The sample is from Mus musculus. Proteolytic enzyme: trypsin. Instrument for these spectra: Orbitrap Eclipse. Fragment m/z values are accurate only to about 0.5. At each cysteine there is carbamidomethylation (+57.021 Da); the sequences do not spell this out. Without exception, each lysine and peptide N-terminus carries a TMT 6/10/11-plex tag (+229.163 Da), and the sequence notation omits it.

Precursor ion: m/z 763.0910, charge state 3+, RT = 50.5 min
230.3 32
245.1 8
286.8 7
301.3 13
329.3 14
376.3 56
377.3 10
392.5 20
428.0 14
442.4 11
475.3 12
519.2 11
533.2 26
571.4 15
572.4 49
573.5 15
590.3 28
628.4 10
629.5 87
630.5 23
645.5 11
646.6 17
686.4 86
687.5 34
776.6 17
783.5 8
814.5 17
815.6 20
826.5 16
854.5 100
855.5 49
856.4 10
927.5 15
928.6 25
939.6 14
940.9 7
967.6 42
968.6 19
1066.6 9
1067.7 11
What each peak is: 376.3 -> y1 +K; 475.3 -> y2 +V; 572.4 -> y3 +P; 286.8 -> y3²⁺; 629.5 -> y4 +G; 776.6 -> y5 +F; 329.3 -> b1 +V; 442.4 -> b2 +L; 571.4 -> b3 +E; 686.4 -> b4 +D; 783.5 -> b5 +P; 854.5 -> b6 +A; 967.6 -> b7 +I; 1066.6 -> b8 +V; 301.3 -> a1; 826.5 -> a6; 939.6 -> a7; 377.3 -> y1 iso1; 573.5 -> y3 iso1; 630.5 -> y4 iso1; 687.5 -> b4 iso1; 855.5 -> b6 iso1; 968.6 -> b7 iso1
Proposed peptide: VLEDPAIVSDENFGPVK
Reliability: very high, 99%
PTMs: only the fixed ones; Chemical formula: C98[13C]8H169N21[15N]2O32; Mass error: -0.1 ppm; Intensity explained: 71%; Bond coverage: 13 of 16; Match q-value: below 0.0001; Precursor neutral mass: 2286.251 Da; Residues whose order the peaks leave open: S9-N12